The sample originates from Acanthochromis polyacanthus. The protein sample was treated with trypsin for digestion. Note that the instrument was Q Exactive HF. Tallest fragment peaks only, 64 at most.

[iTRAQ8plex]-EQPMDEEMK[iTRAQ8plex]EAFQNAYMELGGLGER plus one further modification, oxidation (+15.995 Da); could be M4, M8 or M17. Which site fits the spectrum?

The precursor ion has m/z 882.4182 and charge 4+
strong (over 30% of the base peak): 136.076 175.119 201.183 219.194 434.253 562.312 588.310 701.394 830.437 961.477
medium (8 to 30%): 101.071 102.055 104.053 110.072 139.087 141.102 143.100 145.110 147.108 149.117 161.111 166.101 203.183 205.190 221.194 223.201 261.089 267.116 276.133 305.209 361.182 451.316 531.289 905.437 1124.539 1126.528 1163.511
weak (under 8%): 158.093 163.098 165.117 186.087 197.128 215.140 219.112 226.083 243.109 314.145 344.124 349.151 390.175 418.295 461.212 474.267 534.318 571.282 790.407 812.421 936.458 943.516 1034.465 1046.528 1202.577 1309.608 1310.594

There is a fit between b4 at 790.407, b5 at 905.437 and b7 at 1163.511 and M8, and none between b4 at 790.407, b5 at 905.437 and b7 at 1163.511 and M4. For y9 at 961.477, y10 at 1124.539 and y12 at 1309.608, M8 gives a match and placement on M17 gives none. The modified site is M8, giving [iTRAQ8plex]-EQPMDEEM[Oxidation]K[iTRAQ8plex]EAFQNAYMELGGLGER.

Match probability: 90%
Assigned peaks: 101.071 = Imm-Q, 102.055 = Imm-E, 104.053 = Imm-M, 136.076 = Imm-Y, 158.093 = y1-NH3, 175.119 = y1, 186.087 = internal-NA, 219.112 = internal-AF, 243.109 = internal-QN, 261.089 = internal-ME, 276.133 = internal-FQ, 314.145 = internal-QNA, 349.151 = internal-NAY, 361.182 = y3, 390.175 = internal-FQN, 434.253 = b1, 461.212 = internal-AFQN, 474.267 = y4, 531.289 = y5, 534.318 = a2, 562.312 = b2, 571.282 = y6-NH3, 588.310 = y6, 701.394 = y7, 790.407 = b4, 812.421 = y8-H2O, 830.437 = y8, 905.437 = b5, 936.458 = b10^2+, 961.477 = y9, 1124.539 = y10, 1163.511 = b7, 1309.608 = y12